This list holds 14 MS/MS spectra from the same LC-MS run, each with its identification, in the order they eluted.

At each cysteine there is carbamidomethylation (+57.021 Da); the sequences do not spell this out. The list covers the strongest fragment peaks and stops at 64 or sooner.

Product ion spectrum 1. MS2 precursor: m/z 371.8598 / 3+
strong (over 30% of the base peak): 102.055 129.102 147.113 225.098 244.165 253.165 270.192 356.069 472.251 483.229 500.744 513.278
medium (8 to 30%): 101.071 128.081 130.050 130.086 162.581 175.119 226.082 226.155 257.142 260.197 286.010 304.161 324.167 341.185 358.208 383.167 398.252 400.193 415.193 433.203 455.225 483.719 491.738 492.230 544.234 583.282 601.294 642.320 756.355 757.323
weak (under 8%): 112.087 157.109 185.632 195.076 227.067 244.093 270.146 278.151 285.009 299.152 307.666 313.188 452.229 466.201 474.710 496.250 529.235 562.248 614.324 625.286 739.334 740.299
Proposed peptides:
1. LRQDENNPK, very high
Chemical formula: C45H76N16O17
Calculated monoisotopic mass: 1112.5574 Da
Precursor neutral mass: 1112.558 Da
Peak annotations:
244.165: y2
513.278: b4
253.165: b2-17
102.055: imm E
129.102: y1-18
472.251: y4
147.113: y1
500.744: y8^2
270.192: b2
400.193: int(RQD)
492.230: y8-17^2
226.155: y2-18
642.320: b5
101.071: imm Q
130.086: y1-17
257.142: b4^2
491.738: y8-18^2
398.252: b3
583.282: y5-18
358.208: y3
455.225: y4-17
341.185: y3-17
601.294: y5
496.250: b4-17
614.324: a5
244.093: int(QD)
739.334: b6-17
112.087: imm R-17
529.235: int(RQDE)

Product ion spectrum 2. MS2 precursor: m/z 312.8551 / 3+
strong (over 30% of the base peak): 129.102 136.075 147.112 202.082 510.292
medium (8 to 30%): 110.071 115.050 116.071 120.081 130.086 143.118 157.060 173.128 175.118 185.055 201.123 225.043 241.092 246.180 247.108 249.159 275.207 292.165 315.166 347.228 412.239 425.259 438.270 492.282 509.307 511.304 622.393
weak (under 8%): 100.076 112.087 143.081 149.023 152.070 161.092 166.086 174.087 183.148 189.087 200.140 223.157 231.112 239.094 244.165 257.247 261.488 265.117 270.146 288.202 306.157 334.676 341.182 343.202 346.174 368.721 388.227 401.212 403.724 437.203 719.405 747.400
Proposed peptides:
1. ISNLAYKK, very high
Chemical formula: C43H73N11O12
Calculated monoisotopic mass: 935.5440 Da
Precursor neutral mass: 935.543 Da
Peak annotations:
129.102: y1-18
147.112: y1
136.075: imm Y
509.307: y4
173.128: a2
130.086: y1-17
622.393: y5
275.207: y2
438.270: y3
201.123: b2
492.282: y4-17
315.166: b3
412.239: y7^2
403.724: y7-17^2
368.721: y6^2
719.405: y6-17

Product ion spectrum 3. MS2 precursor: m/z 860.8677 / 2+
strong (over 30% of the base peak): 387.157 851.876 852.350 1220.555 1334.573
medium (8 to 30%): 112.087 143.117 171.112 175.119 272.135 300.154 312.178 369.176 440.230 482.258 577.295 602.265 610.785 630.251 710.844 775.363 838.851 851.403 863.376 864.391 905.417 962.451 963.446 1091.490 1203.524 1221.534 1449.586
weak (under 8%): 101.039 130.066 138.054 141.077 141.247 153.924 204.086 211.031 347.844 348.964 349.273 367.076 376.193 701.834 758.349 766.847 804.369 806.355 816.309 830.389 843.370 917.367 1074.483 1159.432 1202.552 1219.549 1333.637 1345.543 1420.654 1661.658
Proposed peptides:
1. RDDNEGETGNAWSGGR, high
Chemical formula: C67H101N25O29
Calculated monoisotopic mass: 1719.7197 Da
Species: Marchantia polymorpha
Precursor neutral mass: 1719.721 Da
Peak annotations:
852.350: parent-17^2
851.876: parent-18^2
387.157: b3
1334.573: y13
1091.490: y11
175.119: y1
272.135: b2
630.251: b5
1203.524: y12-17
905.417: y9
1449.586: y14
602.265: y12-17^2
112.087: imm R-17
376.193: y4
816.309: b7
1345.543: b12
804.369: y8
917.367: b8

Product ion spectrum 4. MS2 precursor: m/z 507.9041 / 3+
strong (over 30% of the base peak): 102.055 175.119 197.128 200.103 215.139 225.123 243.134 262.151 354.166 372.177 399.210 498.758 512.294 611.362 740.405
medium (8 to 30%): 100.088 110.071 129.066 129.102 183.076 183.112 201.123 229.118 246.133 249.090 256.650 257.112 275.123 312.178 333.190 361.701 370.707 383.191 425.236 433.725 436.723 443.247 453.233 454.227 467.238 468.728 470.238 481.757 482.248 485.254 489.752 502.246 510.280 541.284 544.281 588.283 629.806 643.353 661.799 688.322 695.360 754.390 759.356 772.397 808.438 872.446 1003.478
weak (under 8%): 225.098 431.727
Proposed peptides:
1. AQM(+15.99)TAMLAM(+15.99)TQHR, very high
Chemical formula: C60H104N20O20S3
Calculated monoisotopic mass: 1520.6898 Da
Species: Marchantia polymorpha
Precursor neutral mass: 1520.690 Da
Peak annotations:
175.119: y1
200.103: b2
759.356: y6
110.071: imm H
183.076: b2-17
695.360: y6-64
541.284: y4
688.322: y5
502.246: y8^2
588.283: y10^2
872.446: y7
661.799: y11^2
436.723: y7^2
1003.478: y8
312.178: y2
808.438: y7-64
629.806: y11-64^2

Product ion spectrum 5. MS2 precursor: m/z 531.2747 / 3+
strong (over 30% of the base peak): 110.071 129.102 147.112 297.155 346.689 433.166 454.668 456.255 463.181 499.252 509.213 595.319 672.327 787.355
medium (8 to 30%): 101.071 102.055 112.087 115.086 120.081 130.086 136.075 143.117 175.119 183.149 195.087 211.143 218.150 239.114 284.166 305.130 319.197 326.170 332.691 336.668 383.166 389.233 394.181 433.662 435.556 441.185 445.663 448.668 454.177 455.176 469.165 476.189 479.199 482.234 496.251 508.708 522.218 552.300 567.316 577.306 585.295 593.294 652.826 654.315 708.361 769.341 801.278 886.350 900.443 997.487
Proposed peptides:
1. VSTHGLPIDSEHTAK, very high
Chemical formula: C68H110N20O24
Calculated monoisotopic mass: 1590.8002 Da
Precursor neutral mass: 1590.802 Da
Peak annotations:
787.355: y7
595.319: b6
129.102: y1-18
110.071: imm H
499.252: y9^2
346.689: b7^2
672.327: y6
147.112: y1
456.255: y4
183.149: int(LP-28)
997.487: y9
900.443: y8
769.341: y7-18
336.668: y6^2
239.114: int(TH)
130.086: y1-17
482.234: b5
319.197: y3
326.170: int(PID)
394.181: y7^2
435.556: y12^3
218.150: y2
577.306: b6-18
195.087: int(HG)
585.295: y5
383.166: int(STHG)
652.826: y12^2
654.315: y6-18
469.165: int(DSEH)
102.055: imm E
211.143: int(LP)

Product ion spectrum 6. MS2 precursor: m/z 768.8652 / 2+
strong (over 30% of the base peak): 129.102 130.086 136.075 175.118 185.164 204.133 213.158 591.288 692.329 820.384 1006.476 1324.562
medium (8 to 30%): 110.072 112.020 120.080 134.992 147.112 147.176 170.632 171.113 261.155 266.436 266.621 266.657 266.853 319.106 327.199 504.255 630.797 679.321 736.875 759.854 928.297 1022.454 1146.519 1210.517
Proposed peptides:
1. VINGM(+15.99)WQTSGGWGK, very high
Chemical formula: C68H101N19O20S
Calculated monoisotopic mass: 1535.7191 Da
Precursor neutral mass: 1535.716 Da
Peak annotations:
185.164: a2
129.102: y1-18
213.158: b2
1006.476: y9
204.133: y2
692.329: y7
820.384: y8
591.288: y6
1324.562: y12
130.086: y1-17
147.112: y1
319.106: int(NGM(+15.99))
504.255: y5
1146.519: y11-64
1210.517: y11
327.199: b3
759.854: parent-18^2

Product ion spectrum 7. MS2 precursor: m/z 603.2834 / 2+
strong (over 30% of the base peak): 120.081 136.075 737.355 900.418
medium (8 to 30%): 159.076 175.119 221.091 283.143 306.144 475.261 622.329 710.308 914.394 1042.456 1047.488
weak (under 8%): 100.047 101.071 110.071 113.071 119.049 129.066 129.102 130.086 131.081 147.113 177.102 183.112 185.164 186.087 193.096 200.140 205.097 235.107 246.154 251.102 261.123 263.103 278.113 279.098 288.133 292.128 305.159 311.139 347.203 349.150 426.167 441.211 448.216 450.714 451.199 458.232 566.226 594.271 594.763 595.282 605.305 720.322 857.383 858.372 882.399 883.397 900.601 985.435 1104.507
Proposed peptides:
1. TGFYDFQTAR, very high
Chemical formula: C55H76N14O17
Calculated monoisotopic mass: 1204.5513 Da
Precursor neutral mass: 1204.552 Da
Peak annotations:
120.081: imm F
900.418: y7
737.355: y6
136.075: imm Y
622.329: y5
306.144: b3
159.076: b2
283.143: int(FY-28)
1047.488: y8
175.119: y1
475.261: y4
347.203: y3
177.102: int(GF-28)
1104.507: y9
131.081: a2
311.139: int(FY)
246.154: y2
288.133: b3-18
450.714: y7^2
594.271: parent-18^2
205.097: int(GF)
101.071: imm Q
426.167: int(FYD)
279.098: int(YD)
605.305: y5-17
263.103: int(DF)
458.232: y4-17
235.107: int(DF-28)
720.322: y6-17
566.226: b5-18
594.763: parent-17^2
451.199: b4-18
883.397: y7-17
882.399: y7-18
251.102: int(YD-28)
Likely also present: YGAGFDFSADR [z=2] - b2 221.091, b3 292.128, b4 349.150, y4 448.216, y5 595.282, y6 710.308, y8 914.394, y9 985.435, y10 1042.456

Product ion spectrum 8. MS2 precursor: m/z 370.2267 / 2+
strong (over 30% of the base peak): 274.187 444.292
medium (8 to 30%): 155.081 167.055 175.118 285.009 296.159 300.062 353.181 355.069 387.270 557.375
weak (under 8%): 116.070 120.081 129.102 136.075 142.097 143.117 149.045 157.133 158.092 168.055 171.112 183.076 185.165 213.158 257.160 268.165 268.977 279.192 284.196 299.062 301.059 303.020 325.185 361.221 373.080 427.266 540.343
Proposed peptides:
1. (-17.03)-QALGLVR, very high
Chemical formula: C33H58N10O9
Calculated monoisotopic mass: 738.4388 Da
Species: Marchantia polymorpha
Precursor neutral mass: 738.439 Da
Peak annotations:
444.292: y4
274.187: y2
175.118: y1
296.159: b3
387.270: y3
353.181: b4
557.375: y5
155.081: a2
183.076: b2
279.192: y5^2
268.165: a3
257.160: y2-17
171.112: int(LG)
143.117: int(LG-28)
158.092: y1-17
427.266: y4-17
325.185: a4
185.165: int(LV-28)
213.158: int(LV)
284.196: int(LGL)
361.221: parent-18^2

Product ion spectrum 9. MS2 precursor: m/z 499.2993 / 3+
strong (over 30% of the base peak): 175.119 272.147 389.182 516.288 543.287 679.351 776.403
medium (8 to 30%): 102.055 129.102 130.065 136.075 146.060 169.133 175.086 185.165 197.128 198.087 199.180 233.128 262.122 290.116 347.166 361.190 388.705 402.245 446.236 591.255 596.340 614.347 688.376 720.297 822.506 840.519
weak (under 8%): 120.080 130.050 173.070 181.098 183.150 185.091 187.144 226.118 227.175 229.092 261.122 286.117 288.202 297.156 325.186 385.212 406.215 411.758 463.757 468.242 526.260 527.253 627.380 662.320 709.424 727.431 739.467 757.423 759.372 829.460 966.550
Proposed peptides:
1. ILKPSSITIPVGDR, very high
Chemical formula: C67H118N18O20
Calculated monoisotopic mass: 1494.8770 Da
Precursor neutral mass: 1494.876 Da
Peak annotations:
543.287: y5
272.147: y5^2
175.119: y1
347.166: y3
169.133: b3-18^2
822.506: b8-18
840.519: b8
446.236: y4
199.180: a2
411.758: b8-18^2
227.175: b2
757.423: y7
526.260: y5-17
739.467: b7

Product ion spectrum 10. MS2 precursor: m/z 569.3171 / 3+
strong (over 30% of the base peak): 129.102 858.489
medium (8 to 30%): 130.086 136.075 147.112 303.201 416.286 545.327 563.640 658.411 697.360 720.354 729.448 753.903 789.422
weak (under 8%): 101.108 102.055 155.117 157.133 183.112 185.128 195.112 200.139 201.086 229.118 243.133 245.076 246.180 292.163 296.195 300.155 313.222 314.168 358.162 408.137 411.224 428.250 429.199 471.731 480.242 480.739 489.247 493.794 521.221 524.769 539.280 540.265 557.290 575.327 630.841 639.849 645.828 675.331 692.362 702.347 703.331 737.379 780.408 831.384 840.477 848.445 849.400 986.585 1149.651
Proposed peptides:
1. KALDEYKEALELGVK, very high
Chemical formula: C77H128N18O25
Calculated monoisotopic mass: 1704.9298 Da
Precursor neutral mass: 1704.929 Da
Peak annotations:
129.102: y1-18
858.489: y8
789.422: y14^2
729.448: y7
147.112: y1
563.640: parent-17^3
416.286: y4
753.903: y13^2
303.201: y3
658.411: y6
720.354: b6
130.086: y1-17
136.075: imm Y
545.327: y5
697.360: y12^2
986.585: y9
575.327: y10^2
183.112: b2-17
557.290: b5
493.794: y9^2
428.250: b4
630.841: y11-18^2
292.163: int(YK)
157.133: int(AL-28)
300.155: int(ALD)
540.265: b5-17
101.108: a1
102.055: imm E
245.076: int(DE)
358.162: int(LDE)
185.128: int(AL)
411.224: b4-17
639.849: y11^2
246.180: y2
692.362: a6
703.331: b6-17
848.445: b7
429.199: int(ALDE)
840.477: y8-18
480.739: b8-17^2
200.139: b2
229.118: int(LD)
1149.651: y10
480.242: b8-18^2
489.247: b8^2
243.133: int(LE)
539.280: b5-18
314.168: int(EAL)
702.347: b6-18
524.769: b9^2
313.222: b3
296.195: b3-17
645.828: b11^2
408.137: int(DEY)
201.086: int(EA)
521.221: int(LDEY)

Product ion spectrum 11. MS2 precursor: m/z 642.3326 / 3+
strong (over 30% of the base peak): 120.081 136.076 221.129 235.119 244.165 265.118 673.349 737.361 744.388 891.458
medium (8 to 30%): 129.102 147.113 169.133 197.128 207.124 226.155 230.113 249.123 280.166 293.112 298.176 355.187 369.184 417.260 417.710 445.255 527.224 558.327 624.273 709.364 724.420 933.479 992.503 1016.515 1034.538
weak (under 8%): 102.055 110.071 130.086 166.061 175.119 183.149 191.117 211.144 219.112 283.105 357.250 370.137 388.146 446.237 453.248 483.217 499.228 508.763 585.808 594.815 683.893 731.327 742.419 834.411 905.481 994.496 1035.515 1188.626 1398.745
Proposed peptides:
1. YEPHPIPVTFADNSIPK, very high
Chemical formula: C90H133N21O26
Calculated monoisotopic mass: 1923.9731 Da
Precursor neutral mass: 1923.976 Da
Peak annotations:
244.165: y2
120.081: imm F
737.361: b6
744.388: y7
136.076: imm Y
235.119: int(PH)
673.349: y6
265.118: a2
221.129: int(TF-28)
891.458: y8
992.503: y9
445.255: int(PHPI)
933.479: b8
527.224: b4
1016.515: b9-18
169.133: int(PV-28)
417.710: b7^2
293.112: b2
369.184: b6^2
147.113: y1
558.327: y5
129.102: y1-18
226.155: y2-18
249.123: int(TF)
1034.538: b9
280.166: int(PVT-18)
197.128: int(PV)
709.364: a6
624.273: b5
298.176: int(PVT)
207.124: int(PH-28)
1188.626: y11
191.117: int(FA-28)
110.071: imm H
183.149: int(PI-28)
388.146: int(ADNS)
499.228: a4
219.112: int(FA)
905.481: a8
130.086: y1-17
102.055: imm E
508.763: b9-18^2
446.237: y8^2
211.144: int(PI)
585.808: y11-18^2
594.815: y11^2
357.250: y3
834.411: b7

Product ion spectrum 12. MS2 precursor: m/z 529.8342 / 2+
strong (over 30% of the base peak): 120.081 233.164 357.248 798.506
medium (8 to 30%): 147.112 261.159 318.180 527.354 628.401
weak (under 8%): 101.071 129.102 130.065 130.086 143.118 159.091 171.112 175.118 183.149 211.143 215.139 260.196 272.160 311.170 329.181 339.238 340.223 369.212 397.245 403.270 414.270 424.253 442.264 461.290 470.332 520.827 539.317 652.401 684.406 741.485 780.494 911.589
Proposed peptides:
1. FIGITGLPLK, very high
Chemical formula: C52H87N11O12
Calculated monoisotopic mass: 1057.6536 Da
Precursor neutral mass: 1057.654 Da
Peak annotations:
233.164: a2
798.506: y8
120.081: imm F
357.248: y3
628.401: y6
261.159: b2
318.180: b3
147.112: y1
527.354: y5
741.485: y7
911.589: y9
329.181: int(GITG)
211.143: int(LP)
339.238: y3-18
129.102: y1-18
143.118: int(IG-28)
183.149: int(LP-28)
470.332: y4
130.086: y1-17
272.160: int(GIT)
260.196: y2
171.112: int(IG)
215.139: int(IT)
369.212: int(TGLP)
684.406: b7-18
520.827: parent-18^2
340.223: y3-17
780.494: y8-18

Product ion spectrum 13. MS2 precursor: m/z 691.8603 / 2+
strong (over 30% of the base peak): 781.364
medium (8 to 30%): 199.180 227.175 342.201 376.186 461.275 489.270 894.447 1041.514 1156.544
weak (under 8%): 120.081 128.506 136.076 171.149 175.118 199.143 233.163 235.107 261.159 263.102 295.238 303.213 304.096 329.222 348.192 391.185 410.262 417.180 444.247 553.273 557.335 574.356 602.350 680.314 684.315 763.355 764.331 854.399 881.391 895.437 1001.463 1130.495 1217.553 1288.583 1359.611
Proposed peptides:
1. LIDFIPMTNYR, very high
Chemical formula: C64H99N15O17S
Calculated monoisotopic mass: 1381.7064 Da
Species: Marchantia polymorpha
Precursor neutral mass: 1381.706 Da
Peak annotations:
781.364: y6
342.201: b3
199.180: a2
1156.544: y9
376.186: int(IDF)
489.270: b4
461.275: a4
227.175: b2
894.447: y7
1041.514: y8
120.081: imm F
263.102: int(DF)
175.118: y1
235.107: int(DF-28)
764.331: y6-17
574.356: a5
391.185: y6^2
261.159: int(FI)
233.163: int(FI-28)
553.273: y4
684.315: y5
136.076: imm Y
602.350: b5
763.355: y6-18

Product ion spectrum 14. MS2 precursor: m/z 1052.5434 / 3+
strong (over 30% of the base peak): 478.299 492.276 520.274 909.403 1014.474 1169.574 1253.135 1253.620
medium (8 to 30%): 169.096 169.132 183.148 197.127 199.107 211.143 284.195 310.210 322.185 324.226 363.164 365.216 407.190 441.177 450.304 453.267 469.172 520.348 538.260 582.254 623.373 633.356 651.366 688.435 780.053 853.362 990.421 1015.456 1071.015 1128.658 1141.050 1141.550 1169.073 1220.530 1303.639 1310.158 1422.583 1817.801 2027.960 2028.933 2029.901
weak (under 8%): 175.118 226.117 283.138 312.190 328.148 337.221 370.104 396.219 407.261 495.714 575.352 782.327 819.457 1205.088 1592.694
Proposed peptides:
1. EPTPLLPAPVLPLPQGISDMVHAEDSEFR, very high
Chemical formula: C142H223N35O44S
Calculated monoisotopic mass: 3154.6009 Da
Precursor neutral mass: 3154.608 Da
Peak annotations:
520.274: b5-18
1169.574: y21^2 13C
909.403: y16^2
1014.474: y18^2
478.299: int(PAPVL)
211.143: int(PL)
651.366: b6
365.216: int(PAPV)
1169.073: y21^2
1817.801: y16
633.356: b6-18
310.210: int(PVL)
538.260: y4
183.148: int(PL-28)
197.127: int(PV)
990.421: y8
324.226: int(PLL)
407.190: b4-18
853.362: y7
1422.583: y12
1071.015: y19^2
322.185: y2
623.373: a6
1128.658: b11
1220.530: y10
169.096: int(PA)
520.348: int(PVLPL)
199.107: a2
169.132: int(PV-28)
312.190: int(TPL)
226.117: y3^2
396.219: int(LPQG)
407.261: int(PVLP)
575.352: int(PAPVLP)
819.457: b8
782.327: y6
328.148: b3
1592.694: y14
175.118: y1
283.138: int(PQG)
495.714: y8^2

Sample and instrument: In terms of species, the sample is from Marchantia polymorpha. Enzyme used for proteolysis: trypsin. MS instrument: Q Exactive Plus | fragmentation: HCD.